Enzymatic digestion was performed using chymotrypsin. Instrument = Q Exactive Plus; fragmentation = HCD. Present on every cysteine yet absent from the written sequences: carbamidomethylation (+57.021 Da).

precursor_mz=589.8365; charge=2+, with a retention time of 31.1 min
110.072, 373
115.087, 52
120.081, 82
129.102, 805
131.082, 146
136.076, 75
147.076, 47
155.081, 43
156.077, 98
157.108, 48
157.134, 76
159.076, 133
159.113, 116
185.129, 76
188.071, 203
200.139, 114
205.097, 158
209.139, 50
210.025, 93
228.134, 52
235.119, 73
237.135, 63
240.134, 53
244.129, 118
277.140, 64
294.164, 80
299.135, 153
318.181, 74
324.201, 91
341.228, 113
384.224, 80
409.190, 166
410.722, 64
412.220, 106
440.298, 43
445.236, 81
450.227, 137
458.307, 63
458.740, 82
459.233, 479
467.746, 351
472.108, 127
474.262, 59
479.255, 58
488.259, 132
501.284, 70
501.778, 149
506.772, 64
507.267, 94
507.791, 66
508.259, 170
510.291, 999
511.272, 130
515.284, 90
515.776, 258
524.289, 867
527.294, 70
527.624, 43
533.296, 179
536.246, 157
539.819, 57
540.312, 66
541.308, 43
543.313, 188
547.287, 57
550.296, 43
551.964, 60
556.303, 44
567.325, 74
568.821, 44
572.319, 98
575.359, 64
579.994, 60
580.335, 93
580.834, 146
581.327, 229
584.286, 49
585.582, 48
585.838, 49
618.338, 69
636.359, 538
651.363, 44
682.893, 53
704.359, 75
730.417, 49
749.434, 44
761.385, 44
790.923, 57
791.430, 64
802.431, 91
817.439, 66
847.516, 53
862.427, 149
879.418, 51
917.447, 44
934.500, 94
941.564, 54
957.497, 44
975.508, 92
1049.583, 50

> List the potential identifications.
  HRDVKPSNIL - 0.99

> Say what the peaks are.
y5 543.313
b2 +HR 294.164
b3 +D 409.190
b4 +V 508.259
b5 +K 636.359
b7^2 +PS 410.722
b8 +N 934.500
b8^2 467.746
b9^2 +I 524.289
b2-17 277.140
b5-18 618.338
b7-18 802.431
b8-17 917.447
b8-18^2 458.740
b8-17^2 459.233
b9-18^2 515.284
b9-17^2 515.776
precursor-18^2 580.834
precursor-17^2 581.327
PSN internal 299.135
PSNI internal 412.220
imm(H) 110.072

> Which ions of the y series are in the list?
y5.